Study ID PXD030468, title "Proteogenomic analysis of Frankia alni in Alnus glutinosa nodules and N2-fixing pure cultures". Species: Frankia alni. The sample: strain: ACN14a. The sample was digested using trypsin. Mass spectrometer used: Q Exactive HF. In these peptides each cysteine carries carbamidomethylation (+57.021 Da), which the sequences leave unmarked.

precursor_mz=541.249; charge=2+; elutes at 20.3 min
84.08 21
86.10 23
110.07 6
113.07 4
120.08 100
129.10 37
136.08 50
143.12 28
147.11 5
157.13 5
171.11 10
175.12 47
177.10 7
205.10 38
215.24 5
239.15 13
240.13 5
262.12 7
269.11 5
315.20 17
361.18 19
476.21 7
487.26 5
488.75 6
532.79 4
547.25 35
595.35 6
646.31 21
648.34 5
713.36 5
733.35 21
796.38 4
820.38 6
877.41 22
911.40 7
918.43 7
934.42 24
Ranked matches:
#1 FGGSSVADADR | almost certain
Mods: none
Intensity explained: 61%
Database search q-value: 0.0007
Source protein: Aspartokinase (ask, Q0RT24)
Protein positions: 8-18
Species: Frankia alni
Residues the ladder does not order: A9-D10
Peaks accounted for:
84.08 21 ?
86.10 23 ?
110.07 6 ?
113.07 4 ?
120.08 100 F immonium
129.10 37 ?
136.08 50 ?
143.12 28 int(VA-28)
147.11 5 ?
157.13 5 ?
171.11 10 int(VA)
175.12 47 y1
177.10 7 a2
205.10 38 b2
215.24 5 ?
239.15 13 ?
240.13 5 ?
262.12 7 b3
269.11 5 ?
315.20 17 ?
361.18 19 y3
476.21 7 y4
487.26 5 ?
488.75 6 ?
532.79 4 ?
547.25 35 y5
595.35 6 ?
646.31 21 y6
648.34 5 ?
713.36 5 ?
733.35 21 y7
796.38 4 ?
820.38 6 y8
877.41 22 y9
911.40 7 ?
918.43 7 ?
934.42 24 y10